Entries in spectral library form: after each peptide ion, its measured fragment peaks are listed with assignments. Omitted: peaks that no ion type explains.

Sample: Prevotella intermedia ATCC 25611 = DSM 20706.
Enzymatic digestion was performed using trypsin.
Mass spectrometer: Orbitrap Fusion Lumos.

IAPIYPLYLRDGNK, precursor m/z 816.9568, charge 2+
pico 129.102 intens. 3 (y(1)-H2O)
pico 136.075 intens. 4 (Imm-Y)
pico 141.102 intens. 2 (AP-CO internal)
pico 147.112 intens. 3 (y(1))
pico 157.133 intens. 5 (a(2))
pico 169.097 intens. 3 (AP internal)
pico 183.149 intens. 41 (PI-CO internal)
pico 185.128 intens. 5 (b(2))
pico 211.144 intens. 45 (PI internal)
pico 249.160 intens. 2 (IY-CO internal)
pico 261.124 intens. 2 (YP internal)
pico 277.155 intens. 2 (IY internal)
pico 282.181 intens. 16 (b(3))
pico 318.177 intens. 5 (y(3))
pico 367.270 intens. 4 (a(4))
pico 374.207 intens. 23 (PIY internal)
pico 395.266 intens. 3 (b(4))
pico 433.202 intens. 2 (y(4))
pico 445.245 intens. 4 (APIY internal)
pico 471.258 intens. 2 (PIYP internal)
pico 487.292 intens. 3 (IYPL internal)
pico 529.786 intens. 2 (y(9)-NH3 2+)
pico 530.333 intens. 2 (a(5))
pico 538.299 intens. 16 (y(9) 2+)
pico 558.330 intens. 3 (b(5))
pico 589.305 intens. 3 (y(5))
pico 619.830 intens. 16 (y(10) 2+)
pico 643.392 intens. 4 (PLYLR internal)
pico 676.369 intens. 2 (y(11) 2+)
pico 702.390 intens. 5 (y(6))
pico 724.898 intens. 17 (y(12) 2+)
pico 758.419 intens. 13 (PLYLRD internal)
pico 760.416 intens. 4 (y(13) 2+)
pico 865.451 intens. 10 (y(7))
pico 978.534 intens. 6 (y(8))
pico 1057.577 intens. 5 (y(9)-H2O)
pico 1058.568 intens. 9 (y(9)-NH3)
pico 1075.588 intens. 100 (y(9))
pico 1220.639 intens. 3 (y(10)-H2O)
pico 1221.634 intens. 4 (y(10)-NH3)
pico 1238.650 intens. 33 (y(10))
pico 1351.734 intens. 7 (y(11))
pico 1448.786 intens. 7 (y(12))
Reliability: almost certain, 99%

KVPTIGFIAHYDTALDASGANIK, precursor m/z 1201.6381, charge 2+
pico 129.102 intens. 90 (y(1)-H2O)
pico 147.112 intens. 32 (y(1))
pico 181.097 intens. 33 (PT-H2O internal)
pico 199.107 intens. 30 (PT internal)
pico 243.109 intens. 14 (GAN internal)
pico 260.197 intens. 35 (y(2))
pico 294.182 intens. 36 (PTI-H2O internal)
pico 312.192 intens. 41 (PTI internal)
pico 318.181 intens. 16 (IGF internal)
pico 369.214 intens. 29 (PTIG internal)
pico 374.240 intens. 43 (y(3))
pico 445.277 intens. 18 (y(4))
pico 502.299 intens. 41 (y(5))
pico 516.282 intens. 41 (PTIGF internal)
pico 539.354 intens. 14 (b(5))
pico 589.331 intens. 49 (y(6))
pico 629.365 intens. 27 (PTIGFI internal)
pico 660.368 intens. 87 (y(7))
pico 775.395 intens. 31 (y(8))
pico 856.530 intens. 17 (b(8))
pico 959.514 intens. 22 (y(10))
pico 989.002 intens. 15 (y(19) 2+)
pico 1060.563 intens. 45 (y(11))
pico 1064.628 intens. 25 (b(10))
pico 1079.057 intens. 14 (y(21)-H2O 2+)
pico 1079.551 intens. 35 (y(21)-NH3 2+)
pico 1088.057 intens. 100 (y(21) 2+)
pico 1175.592 intens. 48 (y(12))
pico 1338.654 intens. 57 (y(13))
pico 1342.709 intens. 17 (b(12))
pico 1475.712 intens. 80 (y(14))
pico 1546.751 intens. 68 (y(15))
pico 1627.888 intens. 18 (b(15))
pico 1659.834 intens. 22 (y(16))
pico 1863.920 intens. 33 (y(18))
Reliability: almost certain, 99%

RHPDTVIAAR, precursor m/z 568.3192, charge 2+
pico 86.096 intens. 47 (Imm-L/I)
pico 110.071 intens. 43 (Imm-H)
pico 112.086 intens. 18 (Imm-R-NH3)
pico 157.108 intens. 52 (y(1)-H2O)
pico 158.092 intens. 15 (y(1)-NH3)
pico 175.118 intens. 87 (y(1))
pico 229.129 intens. 15 (y(2)-NH3)
pico 246.156 intens. 61 (y(2))
pico 277.140 intens. 23 (b(2)-NH3)
pico 294.167 intens. 22 (b(2))
pico 445.746 intens. 15 (b(8) 2+)
pico 481.263 intens. 20 (b(9) 2+)
pico 490.270 intens. 30 (y(9) 2+)
pico 506.247 intens. 47 (b(4))
pico 559.806 intens. 87 (p-NH3 2+)
pico 630.393 intens. 72 (y(6))
pico 706.368 intens. 35 (b(6))
pico 745.419 intens. 17 (y(7))
pico 819.445 intens. 14 (b(7))
pico 842.472 intens. 100 (y(8))
pico 890.482 intens. 13 (b(8))
pico 933.523 intens. 26 (a(9))
pico 961.519 intens. 27 (b(9))
pico 979.530 intens. 86 (y(9))
Reliability: almost certain, 99%

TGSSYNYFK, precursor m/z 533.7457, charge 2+
pico 84.081 intens. 17 (Imm-K-NH3)
pico 120.081 intens. 27 (Imm-F)
pico 129.103 intens. 100 (y(1)-H2O)
pico 130.087 intens. 16 (y(1)-NH3)
pico 131.082 intens. 14 (a(2))
pico 136.076 intens. 25 (Imm-Y)
pico 141.066 intens. 4 (b(2)-H2O)
pico 147.113 intens. 23 (y(1))
pico 159.077 intens. 28 (b(2))
pico 294.182 intens. 9 (y(2))
pico 457.247 intens. 6 (y(3))
pico 474.219 intens. 5 (y(8)-H2O 2+)
pico 734.352 intens. 9 (y(5))
pico 821.386 intens. 8 (y(6))
pico 947.429 intens. 6 (y(8)-H2O)
pico 965.439 intens. 7 (y(8))
Reliability: almost certain, 99%

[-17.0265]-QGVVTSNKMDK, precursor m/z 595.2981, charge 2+
pico 129.102 intens. 32 (y(1)-H2O)
pico 130.086 intens. 14 (y(1)-NH3)
pico 147.113 intens. 52 (y(1))
pico 240.134 intens. 15 (a(3))
pico 244.129 intens. 8 (y(2)-H2O)
pico 262.140 intens. 19 (y(2))
pico 268.129 intens. 15 (b(3))
pico 339.203 intens. 38 (a(4))
pico 367.199 intens. 11 (b(4))
pico 393.180 intens. 8 (y(3))
pico 412.203 intens. 24 (y(7) 2+)
pico 431.226 intens. 10 (TSNK internal)
pico 450.235 intens. 11 (b(5)-H2O)
pico 461.736 intens. 23 (y(8) 2+)
pico 468.245 intens. 14 (b(5))
pico 586.290 intens. 9 (p-H2O 2+)
pico 722.351 intens. 49 (y(6))
pico 805.384 intens. 9 (y(7)-H2O)
pico 823.399 intens. 100 (y(7))
pico 922.466 intens. 20 (y(8))
Reliability: almost certain, 99%

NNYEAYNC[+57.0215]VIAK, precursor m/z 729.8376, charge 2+
pico 129.102 intens. 25 (y(1)-H2O)
pico 130.086 intens. 8 (y(1)-NH3)
pico 136.075 intens. 67 (Imm-Y)
pico 147.113 intens. 20 (y(1))
pico 200.139 intens. 6 (y(2)-H2O)
pico 201.098 intens. 13 (a(2))
pico 201.123 intens. 6 (y(2)-NH3)
pico 212.066 intens. 52 (b(2)-NH3)
pico 218.150 intens. 30 (y(2))
pico 229.093 intens. 100 (b(2))
pico 250.119 intens. 8 (NY-CO internal)
pico 260.106 intens. 5 (C[+57.0215]V internal)
pico 265.118 intens. 8 (YE-CO internal)
pico 275.081 intens. 8 (NC[+57.0215] internal)
pico 278.114 intens. 9 (NY internal)
pico 293.113 intens. 11 (YE internal)
pico 331.234 intens. 25 (y(3))
pico 364.151 intens. 7 (YEA internal)
pico 374.148 intens. 16 (b(3)-H2O)
pico 375.130 intens. 28 (b(3)-NH3)
pico 392.157 intens. 39 (b(3))
pico 430.303 intens. 12 (y(4))
pico 438.145 intens. 8 (YNC[+57.0215] internal)
pico 487.233 intens. 10 (NC[+57.0215]VI internal)
pico 504.173 intens. 8 (b(4)-NH3)
pico 521.200 intens. 6 (b(4))
pico 537.213 intens. 8 (YNC[+57.0215]V internal)
pico 590.333 intens. 17 (y(5))
pico 704.377 intens. 31 (y(6))
pico 867.439 intens. 45 (y(7))
pico 938.477 intens. 59 (y(8))
pico 1049.505 intens. 10 (y(9)-H2O)
pico 1067.518 intens. 48 (y(9))
pico 1230.581 intens. 30 (y(10))
Reliability: almost certain, 99%